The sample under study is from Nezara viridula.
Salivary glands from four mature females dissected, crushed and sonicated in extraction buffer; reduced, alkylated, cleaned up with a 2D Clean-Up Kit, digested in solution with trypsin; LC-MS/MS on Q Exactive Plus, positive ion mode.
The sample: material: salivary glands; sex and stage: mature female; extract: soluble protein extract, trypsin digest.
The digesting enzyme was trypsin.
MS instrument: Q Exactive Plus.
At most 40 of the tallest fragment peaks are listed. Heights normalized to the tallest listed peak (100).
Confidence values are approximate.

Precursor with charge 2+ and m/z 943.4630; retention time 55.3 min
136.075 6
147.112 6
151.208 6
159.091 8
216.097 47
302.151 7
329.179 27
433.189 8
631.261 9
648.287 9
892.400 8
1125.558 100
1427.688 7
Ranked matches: {"SQIMGMIPGFSQDFLSK": "90%"}
Calculated monoisotopic mass: 1884.9114 Da | Error: +0.0 ppm | Intensity explained: 86% | Backbone bonds with an ion: 5 of 16 | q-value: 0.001 | Protein match: Signal recognition particle 54 kDa protein (NEZAVI_LOCUS11415, A0A9P0HIP5) | Protein's organism: Nezara viridula | Neutral mass: 1884.911 Da
Fragment annotation:
* 147.11 = y1
* 1125.56 = y10
* 216.10 = b2
* 329.18 = b3
* 648.29 = b6
* 631.26 = b6-17
* 302.15 = internal-IMG
* 433.19 = internal-IMGM